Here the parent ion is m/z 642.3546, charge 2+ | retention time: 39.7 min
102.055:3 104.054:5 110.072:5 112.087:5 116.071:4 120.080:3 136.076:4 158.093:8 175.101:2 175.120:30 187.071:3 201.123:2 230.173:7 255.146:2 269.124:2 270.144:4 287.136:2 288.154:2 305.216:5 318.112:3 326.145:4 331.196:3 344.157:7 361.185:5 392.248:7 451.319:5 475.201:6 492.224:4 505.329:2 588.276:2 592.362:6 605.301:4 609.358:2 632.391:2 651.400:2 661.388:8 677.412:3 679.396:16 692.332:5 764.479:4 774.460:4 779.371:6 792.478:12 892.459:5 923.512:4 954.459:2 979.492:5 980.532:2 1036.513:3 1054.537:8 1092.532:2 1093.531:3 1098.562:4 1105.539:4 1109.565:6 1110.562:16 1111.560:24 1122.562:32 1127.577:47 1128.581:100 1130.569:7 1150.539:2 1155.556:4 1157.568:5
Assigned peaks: 102.055 imm(E), 104.054 imm(M), 112.087 imm(R-NH3), 158.093 y1-NH3, 175.120 y1, 270.144 internal-LSS-H2O, 287.136 y2-NH3, 288.154 internal-LSS, 305.216 cleaved tag, 318.112 internal-MGE, 344.157 y3-NH3, 361.185 y3, 392.248 b1, 475.201 y4-NH3, 492.224 y4, 505.329 b2, 588.276 y5-NH3, 592.362 b3, 605.301 y5, 651.400 a4, 661.388 b4-H2O, 679.396 b4, 692.332 y6, 764.479 a5, 774.460 b5-H2O, 779.371 y7, 792.478 b5, 892.459 y8, 923.512 b6, 980.532 b7, 1109.565 b8
Interpretation: (tmtpro)-SLSSLMGER
Certainty: secure, 99%
Modified residues: a TMTpro tag on the N-terminus
Formula: C47[13C]7H95N13[15N]2O18S
Theoretical neutral mass: 1282.6876 Da
Share of listed intensity explained: 36%
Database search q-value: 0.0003
Neutral mass: 1282.695 Da

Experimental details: The sample derives from Mus musculus. Conditions of this sample: material: medial prefrontal cortex. Cleaved with trypsin. Measured on Orbitrap Fusion Lumos.